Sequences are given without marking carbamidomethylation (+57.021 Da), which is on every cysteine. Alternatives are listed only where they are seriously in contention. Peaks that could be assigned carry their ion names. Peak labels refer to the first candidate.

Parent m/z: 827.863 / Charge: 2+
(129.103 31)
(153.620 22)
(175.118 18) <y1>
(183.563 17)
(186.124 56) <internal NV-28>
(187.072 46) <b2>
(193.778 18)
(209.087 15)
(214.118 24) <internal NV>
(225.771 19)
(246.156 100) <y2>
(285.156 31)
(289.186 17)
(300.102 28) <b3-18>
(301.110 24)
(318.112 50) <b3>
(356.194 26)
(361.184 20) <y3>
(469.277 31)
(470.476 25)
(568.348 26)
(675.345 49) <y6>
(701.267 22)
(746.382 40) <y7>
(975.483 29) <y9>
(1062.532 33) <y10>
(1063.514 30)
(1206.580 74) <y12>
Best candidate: EGMMGSSTQATNVDAR [secure]
Molecular formula: C63H107N21O27S2
Calculated mass: 1653.7087 Da
Intensity explained: 62%
Bond coverage: 10 of 15
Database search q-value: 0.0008
Neutral mass: 1653.711 Da
Order not fixed by the main ion series: E1-G2, G5-S6, T8-Q9, T11-V13

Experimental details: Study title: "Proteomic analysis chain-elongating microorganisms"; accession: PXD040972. The sample: organism: Clostridium kluyveri-dominated enrichment culture; material: cell pellet; medium: mineral medium. The protein sample was treated with trypsin for digestion. Mass spectrometer Q Exactive, fragmentation HCD.